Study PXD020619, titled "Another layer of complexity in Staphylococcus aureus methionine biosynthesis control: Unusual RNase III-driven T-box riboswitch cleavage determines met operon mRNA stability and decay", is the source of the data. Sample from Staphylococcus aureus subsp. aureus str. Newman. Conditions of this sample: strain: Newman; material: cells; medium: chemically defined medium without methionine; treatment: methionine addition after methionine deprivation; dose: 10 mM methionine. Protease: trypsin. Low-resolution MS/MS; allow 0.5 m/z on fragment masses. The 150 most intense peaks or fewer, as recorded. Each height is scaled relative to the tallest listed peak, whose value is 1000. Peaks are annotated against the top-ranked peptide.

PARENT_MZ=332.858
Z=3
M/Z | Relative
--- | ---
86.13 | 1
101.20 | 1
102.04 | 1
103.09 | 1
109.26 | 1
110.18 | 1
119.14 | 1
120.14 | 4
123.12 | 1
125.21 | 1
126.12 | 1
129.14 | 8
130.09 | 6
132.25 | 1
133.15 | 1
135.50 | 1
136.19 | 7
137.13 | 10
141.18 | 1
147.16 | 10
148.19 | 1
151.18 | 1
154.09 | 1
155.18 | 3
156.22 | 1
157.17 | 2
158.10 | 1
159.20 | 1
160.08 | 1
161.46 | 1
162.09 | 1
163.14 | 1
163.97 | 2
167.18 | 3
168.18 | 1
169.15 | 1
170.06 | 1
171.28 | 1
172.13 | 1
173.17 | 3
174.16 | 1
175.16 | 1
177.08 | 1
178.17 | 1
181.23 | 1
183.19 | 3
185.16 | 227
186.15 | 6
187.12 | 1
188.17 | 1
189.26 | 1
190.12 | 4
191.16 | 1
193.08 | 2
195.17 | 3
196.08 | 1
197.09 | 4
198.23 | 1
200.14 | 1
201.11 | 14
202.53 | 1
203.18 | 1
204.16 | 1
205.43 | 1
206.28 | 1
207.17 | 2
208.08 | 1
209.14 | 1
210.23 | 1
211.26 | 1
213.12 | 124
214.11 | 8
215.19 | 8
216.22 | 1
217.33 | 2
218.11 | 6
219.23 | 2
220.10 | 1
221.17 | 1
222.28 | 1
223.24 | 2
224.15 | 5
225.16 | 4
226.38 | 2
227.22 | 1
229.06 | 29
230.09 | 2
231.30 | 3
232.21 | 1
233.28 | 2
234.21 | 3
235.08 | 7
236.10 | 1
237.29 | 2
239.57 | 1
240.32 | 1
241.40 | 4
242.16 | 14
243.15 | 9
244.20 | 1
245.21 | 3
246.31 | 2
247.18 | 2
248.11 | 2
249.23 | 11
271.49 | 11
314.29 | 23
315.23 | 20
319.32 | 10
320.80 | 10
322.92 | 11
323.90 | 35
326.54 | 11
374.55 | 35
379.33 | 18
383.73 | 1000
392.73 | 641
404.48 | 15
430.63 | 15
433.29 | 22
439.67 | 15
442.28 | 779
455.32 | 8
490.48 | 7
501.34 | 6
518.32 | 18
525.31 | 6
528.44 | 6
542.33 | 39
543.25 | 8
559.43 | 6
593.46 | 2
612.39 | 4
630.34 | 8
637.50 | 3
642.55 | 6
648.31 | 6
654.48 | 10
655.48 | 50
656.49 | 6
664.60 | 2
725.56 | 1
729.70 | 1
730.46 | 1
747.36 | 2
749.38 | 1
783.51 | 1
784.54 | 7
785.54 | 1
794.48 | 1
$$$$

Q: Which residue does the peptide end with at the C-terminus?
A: K = lysine.

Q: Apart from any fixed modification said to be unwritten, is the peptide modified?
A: Yes. Modification entry: a heavy SILAC label on K8.

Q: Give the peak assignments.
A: 542.33 -> y4, 655.48 -> y5, 392.73 -> y6++, 442.28 -> y7++, 213.12 -> b2, 383.73 -> y6-H2O++, 433.29 -> y7-H2O++, 185.16 -> a2, 314.29 -> a3, 543.25 -> y4 isotope, 656.49 -> y5 isotope

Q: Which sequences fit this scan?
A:
1. IVELYHSK[Label:13C(6)15N(2)] - 99%

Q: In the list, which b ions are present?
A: b2.

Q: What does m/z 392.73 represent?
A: What appears at m/z 392.73 is y6++, namely the last 6 residues (ELYHSK), charge 2+.

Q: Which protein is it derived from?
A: Lipoprotein (NWMN_0428, A0A0H3K722), residues 240 to 247.

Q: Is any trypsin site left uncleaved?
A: The peptide contains none.